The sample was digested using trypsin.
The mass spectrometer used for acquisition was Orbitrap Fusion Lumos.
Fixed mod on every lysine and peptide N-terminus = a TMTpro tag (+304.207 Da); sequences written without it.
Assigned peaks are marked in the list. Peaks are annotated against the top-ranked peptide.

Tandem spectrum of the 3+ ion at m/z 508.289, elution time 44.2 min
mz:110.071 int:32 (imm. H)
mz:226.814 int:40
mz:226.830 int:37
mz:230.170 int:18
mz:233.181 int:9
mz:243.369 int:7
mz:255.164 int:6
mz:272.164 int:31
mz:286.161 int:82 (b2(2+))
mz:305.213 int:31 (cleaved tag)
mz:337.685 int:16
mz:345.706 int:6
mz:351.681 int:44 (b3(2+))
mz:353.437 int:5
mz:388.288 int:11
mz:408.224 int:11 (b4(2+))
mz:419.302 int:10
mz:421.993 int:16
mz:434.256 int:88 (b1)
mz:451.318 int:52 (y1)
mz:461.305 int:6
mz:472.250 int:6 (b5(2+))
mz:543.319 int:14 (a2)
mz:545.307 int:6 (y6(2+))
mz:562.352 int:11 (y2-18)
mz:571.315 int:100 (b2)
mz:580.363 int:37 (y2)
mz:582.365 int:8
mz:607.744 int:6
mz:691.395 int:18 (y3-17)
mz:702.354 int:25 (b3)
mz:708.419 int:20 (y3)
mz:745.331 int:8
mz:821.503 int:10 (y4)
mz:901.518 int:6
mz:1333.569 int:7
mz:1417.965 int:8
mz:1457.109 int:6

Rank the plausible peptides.
EHMLQQ[Deamidated]K
Probability: 99%
Other possibilities: n/a

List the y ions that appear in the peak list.
y1, y2, y3, y4 and y6.

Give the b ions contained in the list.
b1, b2, b3, b4 and b5.